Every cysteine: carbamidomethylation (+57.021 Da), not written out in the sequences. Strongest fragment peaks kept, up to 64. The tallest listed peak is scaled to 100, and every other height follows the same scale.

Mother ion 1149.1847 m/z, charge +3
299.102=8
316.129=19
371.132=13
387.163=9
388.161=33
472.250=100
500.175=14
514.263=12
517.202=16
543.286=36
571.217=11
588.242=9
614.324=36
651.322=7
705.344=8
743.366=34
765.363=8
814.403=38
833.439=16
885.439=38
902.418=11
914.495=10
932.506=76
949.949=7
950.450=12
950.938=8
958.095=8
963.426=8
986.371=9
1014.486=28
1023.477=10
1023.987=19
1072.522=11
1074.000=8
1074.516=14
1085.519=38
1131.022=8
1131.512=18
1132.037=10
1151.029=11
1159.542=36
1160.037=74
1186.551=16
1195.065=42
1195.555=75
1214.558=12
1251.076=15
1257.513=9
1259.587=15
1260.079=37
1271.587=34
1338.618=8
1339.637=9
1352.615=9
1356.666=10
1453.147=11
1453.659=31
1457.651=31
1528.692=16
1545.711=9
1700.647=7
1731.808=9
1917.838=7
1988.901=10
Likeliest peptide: VIDTFEKVPEEEEGEGEAGEGEAEAAEAAPAER
Match confidence: near certain, 99%
Not ruled out: -
Chemical formula: C144H221N37O61; Theoretical neutral mass: 3444.5329 Da; Intensity explained: 47%; Cleavages seen: 18 of 32; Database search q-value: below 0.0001; Species: Arabidopsis thaliana; Precursor neutral mass: 3444.532 Da
Fragment annotation: 472.250 y4, 543.286 y5, 614.324 y6, 743.366 y7, 814.403 y8, 885.439 y9, 1014.486 y10, 1085.519 y11, 1214.558 y12, 1271.587 y13, 1457.651 y15, 1528.692 y16, 1257.513 y25++, 705.344 b6, 833.439 b7, 932.506 b8, 1545.711 b13, 1731.808 b15, 1917.838 b17, 1988.901 b18, 1023.477 b19++, 914.495 b8-H2O, 1023.987 b19++ M+1

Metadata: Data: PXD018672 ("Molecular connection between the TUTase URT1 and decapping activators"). Organism of origin: Arabidopsis thaliana. Digestion was done with trypsin.